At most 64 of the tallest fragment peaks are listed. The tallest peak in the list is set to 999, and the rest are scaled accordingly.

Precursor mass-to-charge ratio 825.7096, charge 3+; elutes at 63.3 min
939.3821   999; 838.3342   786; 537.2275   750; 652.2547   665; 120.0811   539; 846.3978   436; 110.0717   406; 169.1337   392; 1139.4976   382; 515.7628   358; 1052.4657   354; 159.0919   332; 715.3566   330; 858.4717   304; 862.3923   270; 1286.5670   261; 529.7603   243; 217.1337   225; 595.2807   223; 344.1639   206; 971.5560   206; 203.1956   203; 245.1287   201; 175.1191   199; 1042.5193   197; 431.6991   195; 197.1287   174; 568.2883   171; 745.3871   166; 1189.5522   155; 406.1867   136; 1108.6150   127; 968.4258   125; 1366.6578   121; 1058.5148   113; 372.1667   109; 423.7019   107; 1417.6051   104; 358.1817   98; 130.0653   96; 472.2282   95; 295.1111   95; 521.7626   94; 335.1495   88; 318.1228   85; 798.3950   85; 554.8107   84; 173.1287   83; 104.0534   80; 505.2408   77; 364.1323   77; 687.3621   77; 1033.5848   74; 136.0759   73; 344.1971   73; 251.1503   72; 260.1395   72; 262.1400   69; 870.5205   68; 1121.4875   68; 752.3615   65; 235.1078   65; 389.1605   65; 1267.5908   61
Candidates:
1) PFVSHFM[Oxidation]PVMFSLTWDMAC[Carbamidomethyl]R - toss-up
2) PFVSHFMPVM[Oxidation]FSLTWDMAC[Carbamidomethyl]R - toss-up
The site of the modification is ambiguous.
Protein match: Elongation factor Tu, mitochondrial (TUFM, P49411) | Protein positions: 372-391 | Organism: Homo sapiens
Fragment assignments, taking the likeliest candidate: y7 939.3821 | y6 838.3342 | y4 537.2275 | y5 652.2547 | imm(F) 120.0811 | imm(H) 110.0717 | int. PV-CO 169.1337 | y9 1139.4976 | y8 1052.4657 | imm(W) 159.0919 | b6 715.3566 | b7 862.3923 | y10 1286.5670 | b9++ 529.7603 | a2 217.1337 | b10++ 595.2807 | int. M[Oxidation]PV 344.1639 | b2 245.1287 | y1 175.1191 | b7++ 431.6991 | int. PV 197.1287 | b5 568.2883 | b10 1189.5522 | y3 406.1867 | b9 1058.5148 | int. SHF 372.1667 | y11 1417.6051 | b6++ 358.1817 | int. FM[Oxidation] 295.1111 | y2 335.1495 | y2-NH3 318.1228 | b7-CH4SO 798.3950 | imm(M) 104.0534 | a6 687.3621 | b3 344.1971 | y9-H2O 1121.4875 | int. FS 235.1078 | y3-NH3 389.1605

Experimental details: In terms of species, the sample is from Homo sapiens. Recorded for this sample: strain: HEK293; material: cells; method: SILAC labelling; fraction: 13. The protease used was trypsin. The method of fragmentation was HCD.